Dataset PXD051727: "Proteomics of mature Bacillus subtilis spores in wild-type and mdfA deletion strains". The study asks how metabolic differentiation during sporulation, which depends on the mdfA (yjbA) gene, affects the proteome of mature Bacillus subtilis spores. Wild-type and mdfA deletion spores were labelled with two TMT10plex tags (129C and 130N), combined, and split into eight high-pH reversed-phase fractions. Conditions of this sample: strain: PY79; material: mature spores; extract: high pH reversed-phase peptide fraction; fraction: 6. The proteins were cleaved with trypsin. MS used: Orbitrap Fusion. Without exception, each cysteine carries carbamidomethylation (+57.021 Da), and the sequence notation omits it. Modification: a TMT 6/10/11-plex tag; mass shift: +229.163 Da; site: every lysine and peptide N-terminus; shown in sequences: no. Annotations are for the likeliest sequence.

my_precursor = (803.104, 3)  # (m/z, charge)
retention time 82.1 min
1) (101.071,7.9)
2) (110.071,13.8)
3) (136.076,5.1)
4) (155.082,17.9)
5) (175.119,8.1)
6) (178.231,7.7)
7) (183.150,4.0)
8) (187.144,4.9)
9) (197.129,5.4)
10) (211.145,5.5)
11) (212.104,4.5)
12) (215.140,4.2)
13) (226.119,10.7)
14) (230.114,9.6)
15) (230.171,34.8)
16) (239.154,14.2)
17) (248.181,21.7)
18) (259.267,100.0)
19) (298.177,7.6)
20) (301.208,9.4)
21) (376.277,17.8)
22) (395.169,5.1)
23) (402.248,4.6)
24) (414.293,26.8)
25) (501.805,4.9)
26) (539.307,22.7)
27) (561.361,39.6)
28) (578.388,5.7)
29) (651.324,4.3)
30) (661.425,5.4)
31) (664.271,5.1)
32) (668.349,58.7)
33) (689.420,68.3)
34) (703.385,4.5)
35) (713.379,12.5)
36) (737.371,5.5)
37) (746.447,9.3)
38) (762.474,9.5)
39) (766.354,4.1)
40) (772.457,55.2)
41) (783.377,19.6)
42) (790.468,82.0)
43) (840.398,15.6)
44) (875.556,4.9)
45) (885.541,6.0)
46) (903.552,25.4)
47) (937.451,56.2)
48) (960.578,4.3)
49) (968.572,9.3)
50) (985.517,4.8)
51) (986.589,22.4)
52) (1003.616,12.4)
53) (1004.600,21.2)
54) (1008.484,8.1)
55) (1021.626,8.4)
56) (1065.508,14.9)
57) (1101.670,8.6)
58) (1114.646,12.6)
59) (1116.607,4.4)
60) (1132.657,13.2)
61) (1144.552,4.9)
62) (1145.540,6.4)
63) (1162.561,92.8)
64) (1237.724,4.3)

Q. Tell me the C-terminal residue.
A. It is arginine (R).

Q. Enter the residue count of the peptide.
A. Residue count: 20.

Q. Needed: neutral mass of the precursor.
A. First m/z − 1.00728, then × 3: 2406.290 Da.

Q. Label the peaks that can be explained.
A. {"y11": 1162.56, "b5": 790.47, "b4": 689.42, "y5": 668.35, "y8": 937.45, "b5-18": 772.46, "b3": 561.36, "cleaved tag": 230.17, "b2": 414.29, "b6": 903.55, "y4": 539.31, "b7-18": 986.59, "b7": 1004.60, "y6": 783.38, "internal-PG": 155.08, "y7": 840.40, "y10": 1065.51, "imm(H)": 110.07, "b8": 1132.66, "b8-18": 1114.65, "internal-PGA": 226.12, "internal-QT": 230.11, "a5": 762.47, "b1": 301.21, "y1": 175.12, "y9": 1008.48, "imm(Q)": 101.07, "y11-17": 1145.54, "b6-18": 885.54, "internal-LP": 211.15, "internal-TL-18": 197.13, "a4": 661.43, "internal-PGN(+0.98)EHQ": 664.27, "internal-EHQ": 395.17, "y11-18": 1144.55, "internal-TL-28": 187.14, "a6": 875.56, "y3": 402.25, "internal-QT-18": 212.10, "y5-17": 651.32, "internal-TL": 215.14, "y6-17": 766.35, "internal-LP-28": 183.15}

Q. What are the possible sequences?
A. ALFQTLTQLPGAPGN(+0.98)EHQVR
Confidence: almost certain

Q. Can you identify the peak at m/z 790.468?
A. The m/z 790.468 peak is b5, meaning the first 5 residues (ALFQT), charge 1+.